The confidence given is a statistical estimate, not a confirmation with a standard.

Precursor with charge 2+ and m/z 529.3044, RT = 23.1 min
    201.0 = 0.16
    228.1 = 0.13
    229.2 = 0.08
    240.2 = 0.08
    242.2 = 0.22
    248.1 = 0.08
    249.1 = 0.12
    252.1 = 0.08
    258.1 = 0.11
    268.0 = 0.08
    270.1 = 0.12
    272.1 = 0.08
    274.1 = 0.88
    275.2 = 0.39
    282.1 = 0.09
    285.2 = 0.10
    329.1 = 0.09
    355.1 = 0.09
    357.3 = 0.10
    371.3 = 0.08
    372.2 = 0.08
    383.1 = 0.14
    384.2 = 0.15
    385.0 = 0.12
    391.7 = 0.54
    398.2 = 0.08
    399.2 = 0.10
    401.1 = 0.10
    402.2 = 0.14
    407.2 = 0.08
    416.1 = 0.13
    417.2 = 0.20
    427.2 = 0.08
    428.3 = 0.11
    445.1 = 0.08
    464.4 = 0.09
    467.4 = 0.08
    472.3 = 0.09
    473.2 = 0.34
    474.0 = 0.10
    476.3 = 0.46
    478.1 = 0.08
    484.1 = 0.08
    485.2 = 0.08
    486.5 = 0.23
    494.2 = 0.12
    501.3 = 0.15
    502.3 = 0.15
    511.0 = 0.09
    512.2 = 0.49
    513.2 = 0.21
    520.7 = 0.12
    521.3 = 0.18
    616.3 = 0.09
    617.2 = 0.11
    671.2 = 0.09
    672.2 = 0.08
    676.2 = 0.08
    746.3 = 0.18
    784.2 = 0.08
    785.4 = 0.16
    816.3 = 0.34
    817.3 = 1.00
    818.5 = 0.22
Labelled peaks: 274.1 (y2), 616.3 (y5), 816.3 (y7), 473.2 (y8^2), 242.2 (b2), 784.2 (b7), 371.3 (y3-H2O), 285.2 (a3)
Best candidate: LKAENIDVR
Est. probability: 90%
PTMs: none
Theoretical neutral mass: 1056.5928 Da
Matched intensity: 20%
Bond coverage: 4 of 8
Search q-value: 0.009
From protein: SCO1 protein homolog (ypmQ, P54178)
Protein positions: 82-90

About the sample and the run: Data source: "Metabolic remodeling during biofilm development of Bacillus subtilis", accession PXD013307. Source species: Bacillus subtilis subsp. subtilis NCIB 3610 = ATCC 6051 = DSM 10. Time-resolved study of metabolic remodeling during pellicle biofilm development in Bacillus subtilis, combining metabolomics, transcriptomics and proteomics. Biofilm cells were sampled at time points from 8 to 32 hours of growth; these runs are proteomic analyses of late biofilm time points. Digestion enzyme: trypsin. Fragmentation technique: HCD. The fragment scans are low resolution (about ±0.5 m/z).